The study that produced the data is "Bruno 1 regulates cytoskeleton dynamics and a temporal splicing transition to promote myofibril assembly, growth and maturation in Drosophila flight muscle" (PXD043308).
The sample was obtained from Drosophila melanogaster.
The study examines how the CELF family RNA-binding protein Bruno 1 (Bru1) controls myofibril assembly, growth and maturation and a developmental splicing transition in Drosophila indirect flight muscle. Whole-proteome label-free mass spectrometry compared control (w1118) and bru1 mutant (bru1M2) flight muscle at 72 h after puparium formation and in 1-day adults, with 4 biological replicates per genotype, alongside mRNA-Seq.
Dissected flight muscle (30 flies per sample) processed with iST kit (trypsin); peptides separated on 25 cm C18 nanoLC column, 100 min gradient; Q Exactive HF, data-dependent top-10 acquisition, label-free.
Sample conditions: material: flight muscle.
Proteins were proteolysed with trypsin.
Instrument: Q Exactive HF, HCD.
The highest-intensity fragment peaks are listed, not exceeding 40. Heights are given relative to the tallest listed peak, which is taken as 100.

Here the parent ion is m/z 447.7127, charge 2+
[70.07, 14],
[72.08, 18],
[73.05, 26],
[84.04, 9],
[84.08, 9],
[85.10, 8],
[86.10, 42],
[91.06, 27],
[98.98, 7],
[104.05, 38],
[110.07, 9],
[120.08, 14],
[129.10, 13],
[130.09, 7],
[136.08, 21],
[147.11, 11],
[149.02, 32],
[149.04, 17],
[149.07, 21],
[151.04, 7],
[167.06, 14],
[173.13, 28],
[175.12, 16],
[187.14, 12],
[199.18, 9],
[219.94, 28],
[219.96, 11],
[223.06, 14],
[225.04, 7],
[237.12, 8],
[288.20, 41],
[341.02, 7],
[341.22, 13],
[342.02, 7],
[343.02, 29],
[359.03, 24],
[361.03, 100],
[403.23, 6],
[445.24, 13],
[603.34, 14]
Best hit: MC[Carbamidomethyl]TVDLR
Probability correct: 98%
PTMs: carbamidomethylation on C2
Elemental formula: C35H63N11O12S2
Share of listed intensity explained: 23%
Bond coverage: 4 of 6
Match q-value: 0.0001
From protein: Evolutionarily conserved signaling intermediate in Toll pathway, mitochondrial (ECSIT, Q9U6M0)
Protein positions: 214-220
Observed mass: 893.411 Da
Residues whose order the peaks leave open: M1-C2, T3-V4
Identified fragments:
175.12  y1
288.20  y2
403.23  y3
603.34  y5
72.08  imm(V)
86.10  imm(L/I)
104.05  imm(M)